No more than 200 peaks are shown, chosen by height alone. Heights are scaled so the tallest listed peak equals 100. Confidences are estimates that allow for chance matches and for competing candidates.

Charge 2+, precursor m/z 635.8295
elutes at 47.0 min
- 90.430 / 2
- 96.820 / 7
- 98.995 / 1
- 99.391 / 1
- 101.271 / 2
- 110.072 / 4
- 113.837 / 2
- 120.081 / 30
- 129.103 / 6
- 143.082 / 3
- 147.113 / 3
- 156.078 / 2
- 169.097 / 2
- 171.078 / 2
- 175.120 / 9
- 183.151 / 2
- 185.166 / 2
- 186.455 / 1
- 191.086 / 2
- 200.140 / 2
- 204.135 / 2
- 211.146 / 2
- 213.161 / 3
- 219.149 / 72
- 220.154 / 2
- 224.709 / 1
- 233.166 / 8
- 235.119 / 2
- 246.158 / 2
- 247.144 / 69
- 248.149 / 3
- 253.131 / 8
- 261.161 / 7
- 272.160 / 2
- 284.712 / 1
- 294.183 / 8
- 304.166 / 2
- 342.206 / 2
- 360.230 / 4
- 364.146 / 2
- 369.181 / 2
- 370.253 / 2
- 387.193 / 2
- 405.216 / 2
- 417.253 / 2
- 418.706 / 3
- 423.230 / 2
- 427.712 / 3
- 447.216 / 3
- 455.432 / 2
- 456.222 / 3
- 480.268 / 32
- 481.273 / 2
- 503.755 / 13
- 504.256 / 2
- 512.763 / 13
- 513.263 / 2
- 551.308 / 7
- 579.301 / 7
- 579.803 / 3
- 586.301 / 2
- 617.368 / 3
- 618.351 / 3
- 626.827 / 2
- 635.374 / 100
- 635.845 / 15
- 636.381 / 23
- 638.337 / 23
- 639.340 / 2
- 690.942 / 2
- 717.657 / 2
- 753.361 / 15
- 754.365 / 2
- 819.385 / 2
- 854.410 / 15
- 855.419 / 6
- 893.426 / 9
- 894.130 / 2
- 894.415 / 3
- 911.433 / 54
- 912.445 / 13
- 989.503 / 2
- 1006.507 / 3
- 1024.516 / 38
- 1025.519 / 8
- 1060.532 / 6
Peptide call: VFLGTDSAPHAR
Confidence in the match: 0.99
Modifications: none; Theoretical neutral mass: 1269.6466 Da; Precursor mass error: -1.7 ppm; Share of listed intensity explained: 65%; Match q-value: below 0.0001; Measured neutral mass: 1269.644 Da; Order taken from the database: P9-H10
Explained peaks: 110.072 -> imm. H; 120.081 -> imm. F; 169.097 -> int AP; 175.120 -> y1; 219.149 -> a2; 220.154 -> a2 iso1; 233.166 -> int FL-28; 235.119 -> int PH; 246.158 -> y2; 247.144 -> b2; 248.149 -> b2 iso1; 261.161 -> int FL; 272.160 -> int LGT; 360.230 -> b3; 417.253 -> b4; 418.706 -> y8-18^2; 427.712 -> y8^2; 447.216 -> y9-18^2; 456.222 -> y9^2; 480.268 -> y4; 481.273 -> y4 iso1; 503.755 -> y10-18^2; 504.256 -> y10-18^2 iso1; 512.763 -> y10^2; 513.263 -> y10^2 iso1; 551.308 -> y5; 586.301 -> y11^2; 626.827 -> precursor-18^2; 638.337 -> y6; 639.340 -> y6 iso1; 753.361 -> y7; 754.365 -> y7 iso1; 854.410 -> y8; 855.419 -> y8 iso1; 893.426 -> y9-18; 894.415 -> y9-17; 911.433 -> y9; 1006.507 -> y10-18; 1024.516 -> y10; 1025.519 -> y10 iso1

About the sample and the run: organism=Escherichia coli. Enzymatic digestion was performed using trypsin. These are HCD spectra acquired on Q Exactive Plus.